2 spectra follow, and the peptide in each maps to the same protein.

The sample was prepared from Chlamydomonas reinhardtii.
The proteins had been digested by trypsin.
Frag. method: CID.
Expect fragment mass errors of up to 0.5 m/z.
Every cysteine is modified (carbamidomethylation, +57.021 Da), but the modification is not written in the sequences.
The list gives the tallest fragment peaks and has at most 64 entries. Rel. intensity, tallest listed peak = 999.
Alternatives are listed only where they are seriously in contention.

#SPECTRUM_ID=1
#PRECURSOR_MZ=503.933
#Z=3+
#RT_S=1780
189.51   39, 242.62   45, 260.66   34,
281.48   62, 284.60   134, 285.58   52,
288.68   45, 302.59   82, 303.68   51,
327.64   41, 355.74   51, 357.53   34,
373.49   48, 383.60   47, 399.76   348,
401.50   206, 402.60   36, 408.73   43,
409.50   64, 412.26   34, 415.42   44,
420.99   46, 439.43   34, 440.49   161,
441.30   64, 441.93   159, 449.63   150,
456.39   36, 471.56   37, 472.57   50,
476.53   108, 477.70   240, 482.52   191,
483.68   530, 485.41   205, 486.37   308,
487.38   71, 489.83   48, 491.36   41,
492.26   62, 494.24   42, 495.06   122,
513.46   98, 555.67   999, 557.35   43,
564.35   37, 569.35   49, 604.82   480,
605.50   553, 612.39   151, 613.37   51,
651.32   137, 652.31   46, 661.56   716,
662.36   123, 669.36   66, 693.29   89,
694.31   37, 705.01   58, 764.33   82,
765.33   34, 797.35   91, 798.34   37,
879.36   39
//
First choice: TSIVVGGVPMHEQR
Estimated probability: 0.99
Fragment matches: b3 = 302.59 | b4 = 401.50 | b4 isotope = 402.60 | y3-NH3 = 415.42 | y8++ = 477.70 | b5-H2O = 482.52 | y10++ = 555.67 | y4 = 569.35 | y12++ = 661.56 | y6 = 797.35 | y6 isotope = 798.34

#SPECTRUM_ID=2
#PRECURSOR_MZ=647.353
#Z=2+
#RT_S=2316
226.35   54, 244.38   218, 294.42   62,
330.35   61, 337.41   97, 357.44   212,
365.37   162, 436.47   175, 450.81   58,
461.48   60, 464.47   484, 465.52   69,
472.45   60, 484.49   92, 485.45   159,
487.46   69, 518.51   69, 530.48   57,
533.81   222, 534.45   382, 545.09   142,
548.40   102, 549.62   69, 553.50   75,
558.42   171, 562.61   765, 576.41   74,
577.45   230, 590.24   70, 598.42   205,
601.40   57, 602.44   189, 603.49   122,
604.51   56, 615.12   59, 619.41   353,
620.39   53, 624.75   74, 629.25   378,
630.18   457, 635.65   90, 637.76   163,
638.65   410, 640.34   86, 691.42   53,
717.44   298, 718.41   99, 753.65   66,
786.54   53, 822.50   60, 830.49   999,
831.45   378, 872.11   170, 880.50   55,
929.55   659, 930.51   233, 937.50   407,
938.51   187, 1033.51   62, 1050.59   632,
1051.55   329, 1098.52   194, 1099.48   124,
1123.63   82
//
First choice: GIGHVINMDLPK
Estimated probability: 0.99
Fragment matches: y2-H2O = 226.35 | y2 = 244.38 | a4 or b7-H2O++ = 337.41 | y3 = 357.44 | b4 = 365.37 | b5 = 464.47 | y4 = 472.45 | y9++ = 533.81 | y10++ = 562.61 | b6 = 577.45 | parent-H2O++ = 638.65 | b7 = 691.42 | y6 = 717.44 | y6 isotope = 718.41 | b8 = 822.50 | y7 = 830.49 | y7 isotope = 831.45 | y8 = 929.55 | y8 isotope = 930.51 | b9 = 937.50 | b9 isotope = 938.51 | b10-NH3 = 1033.51 | b10 = 1050.59 | b10 isotope = 1051.55 | y10 = 1123.63

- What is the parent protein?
  RNA helicase (CHLRE_03g158750v5, A0A2K3DW82).

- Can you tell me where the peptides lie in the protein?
  TSIVVGGVPMHEQR (227-240), GIGHVINMDLPK (443-454).

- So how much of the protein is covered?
  The protein has 570 residues and they cover 26 of them (5%).